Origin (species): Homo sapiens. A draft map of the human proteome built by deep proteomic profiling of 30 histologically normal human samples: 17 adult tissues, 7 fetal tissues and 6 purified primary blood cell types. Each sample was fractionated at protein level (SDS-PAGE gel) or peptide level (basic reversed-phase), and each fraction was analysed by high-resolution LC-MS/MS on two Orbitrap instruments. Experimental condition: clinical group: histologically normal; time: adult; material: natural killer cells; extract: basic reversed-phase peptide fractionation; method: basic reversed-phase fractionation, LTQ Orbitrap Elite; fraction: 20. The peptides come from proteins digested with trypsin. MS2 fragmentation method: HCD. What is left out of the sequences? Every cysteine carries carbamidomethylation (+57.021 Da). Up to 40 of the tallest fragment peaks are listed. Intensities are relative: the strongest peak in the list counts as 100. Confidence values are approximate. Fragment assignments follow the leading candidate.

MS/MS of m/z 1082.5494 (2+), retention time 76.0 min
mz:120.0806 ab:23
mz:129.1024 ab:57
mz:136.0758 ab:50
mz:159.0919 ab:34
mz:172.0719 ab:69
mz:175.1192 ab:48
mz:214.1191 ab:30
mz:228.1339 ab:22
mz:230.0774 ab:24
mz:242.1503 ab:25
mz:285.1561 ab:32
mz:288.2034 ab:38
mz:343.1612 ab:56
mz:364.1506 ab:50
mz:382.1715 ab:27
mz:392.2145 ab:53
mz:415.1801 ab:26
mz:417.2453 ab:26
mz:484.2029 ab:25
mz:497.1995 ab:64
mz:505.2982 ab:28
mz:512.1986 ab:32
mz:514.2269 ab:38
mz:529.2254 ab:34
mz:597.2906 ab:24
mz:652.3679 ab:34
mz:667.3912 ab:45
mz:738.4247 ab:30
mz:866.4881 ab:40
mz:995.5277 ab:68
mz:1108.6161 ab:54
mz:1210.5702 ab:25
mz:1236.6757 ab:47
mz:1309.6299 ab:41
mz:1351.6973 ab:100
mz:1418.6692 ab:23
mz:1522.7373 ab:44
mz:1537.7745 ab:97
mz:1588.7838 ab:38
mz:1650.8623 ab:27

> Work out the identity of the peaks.
159.09 Imm-W; 172.07 b1; 175.12 y1; 228.13 internal-LN; 230.08 internal-ND; 242.15 internal-QI; 285.16 b2; 288.20 y2; 343.16 internal-LND; 382.17 b3-NH3; 417.25 y3; 497.20 b4-NH3; 514.23 b4; 667.39 y5; 738.42 y6; 866.49 y7; 995.53 y8; 1108.62 y9; 1236.68 y10; 1351.70 y11; 1537.77 y12; 1650.86 y13

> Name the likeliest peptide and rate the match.
(carb)-QLNDLWDQIEQAHLELR
Confidence in the match: fairly confident
Alternatives: n/a

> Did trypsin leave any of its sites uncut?
Missed sites: 0.

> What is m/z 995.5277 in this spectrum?
At m/z 995.5277 the ion is y8, which denotes the last 8 residues (EQAHLELR), charge 1+.

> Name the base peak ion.
m/z: 1351.6973 | Ion: y11 | Description: the last 11 residues (DQIEQAHLELR), charge 1+